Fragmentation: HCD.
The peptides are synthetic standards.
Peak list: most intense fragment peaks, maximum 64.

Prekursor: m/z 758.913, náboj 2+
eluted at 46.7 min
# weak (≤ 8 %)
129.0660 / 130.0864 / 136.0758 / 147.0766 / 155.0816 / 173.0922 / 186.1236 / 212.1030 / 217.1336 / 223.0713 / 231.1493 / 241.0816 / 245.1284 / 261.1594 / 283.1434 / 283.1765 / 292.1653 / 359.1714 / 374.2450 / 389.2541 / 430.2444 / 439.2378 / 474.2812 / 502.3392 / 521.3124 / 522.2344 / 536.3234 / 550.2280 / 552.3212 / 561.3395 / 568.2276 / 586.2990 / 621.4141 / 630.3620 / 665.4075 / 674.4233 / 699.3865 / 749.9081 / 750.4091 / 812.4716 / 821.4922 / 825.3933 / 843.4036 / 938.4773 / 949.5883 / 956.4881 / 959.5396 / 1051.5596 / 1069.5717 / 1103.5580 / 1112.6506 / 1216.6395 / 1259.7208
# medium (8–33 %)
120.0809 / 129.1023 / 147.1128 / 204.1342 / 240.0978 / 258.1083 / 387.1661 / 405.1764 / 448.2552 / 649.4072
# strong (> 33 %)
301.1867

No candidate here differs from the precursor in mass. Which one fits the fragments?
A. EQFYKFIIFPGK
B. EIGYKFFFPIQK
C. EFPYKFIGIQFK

Choice A, EQFYKFIIFPGK. Compare the matched b and y ions: 17 for A, 1 for B and 1 for C.

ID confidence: 99%
Assignments: y1 (147.1128), y2 (204.1342), y3 (301.1867), y4 (448.2552), y5 (561.3395), y6 (674.4233), y7 (821.4922), y8 (949.5883), y9 (1112.6506), y10 (1259.7208), y10²⁺ (630.3620), b2 (258.1083), b3 (405.1764), b6 (843.4036), b7 (956.4881), b8 (1069.5717), b9 (1216.6395), y1-H2O (129.1023), y1-NH3 (130.0864), y2-H2O (186.1236), y3-H2O (283.1765), y4-H2O (430.2444), b2-H2O (240.0978), b2-NH3 (241.0816), b3-H2O (387.1661), b4-H2O (550.2280), b6-H2O (825.3933), b7-H2O (938.4773), b8-H2O (1051.5596), parent-H2O²⁺ (749.9081), int PG (155.0816), int FP-CO (217.1336), int FP (245.1284), int FI (261.1594), int YK (292.1653), int FII (374.2450), int KFI (389.2541), int KFII (502.3392), int FIIF (521.3124), int YKFI (552.3212), int FYKF (586.2990), immonium F (120.0809), immonium Y (136.0758), parent-H2O²⁺ M+1 (750.4091)